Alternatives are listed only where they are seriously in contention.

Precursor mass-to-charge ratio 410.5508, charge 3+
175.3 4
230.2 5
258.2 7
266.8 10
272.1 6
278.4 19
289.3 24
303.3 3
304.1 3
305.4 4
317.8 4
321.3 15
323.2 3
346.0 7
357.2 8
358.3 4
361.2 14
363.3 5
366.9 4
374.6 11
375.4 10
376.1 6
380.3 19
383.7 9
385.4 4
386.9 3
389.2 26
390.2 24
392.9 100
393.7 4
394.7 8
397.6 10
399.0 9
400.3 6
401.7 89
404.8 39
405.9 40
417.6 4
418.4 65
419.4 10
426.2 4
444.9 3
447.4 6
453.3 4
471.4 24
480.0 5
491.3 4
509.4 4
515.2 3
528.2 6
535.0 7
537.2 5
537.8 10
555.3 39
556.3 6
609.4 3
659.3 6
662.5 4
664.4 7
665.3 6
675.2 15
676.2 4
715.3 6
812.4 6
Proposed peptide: (+304.21)-LPC(+57.02)HENR - 0.98
Elemental formula: C45[13C]7H85N15[15N]2O15S | Precursor error: -0.1 ppm | Matched intensity: 31% | Cleavages seen: 4 of 6 | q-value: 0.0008 | Protein match: Isoform C of Fibulin-1 (FBLN1, P23142-4) | Location: 571-577 | Protein's organism: Homo sapiens | Observed mass: 1228.631 Da | Residues whose order the peaks leave open: L1-P2, H4-E5
Labelled peaks: 175.3 y1; 289.3 y2; 555.3 y4; 278.4 y4^2+; 715.3 y5; 675.2 b3; 471.4 b5^2+; 397.6 y6-H2O^2+ or b4-H2O^2+; 418.4 y3 or b1; 404.8 parent-H2O^3+; 556.3 y4 isotope; 676.2 b3 isotope

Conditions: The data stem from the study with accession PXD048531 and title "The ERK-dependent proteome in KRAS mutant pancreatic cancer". Derived from Homo sapiens. Recorded for this sample: material: cultured cells; health: pancreatic ductal adenocarcinoma (KRAS mutant); extract: total peptides (global proteome); multiplexed conditions: SCH772984 1 uM vs vehicle (DMSO), 1 h and 24 h; fraction: 16. The digest was prepared with trypsin. The peptide ions were fragmented by CID; the mass spectrometer was Orbitrap Fusion Lumos. MS2 resolution: low (0.5 m/z tolerance).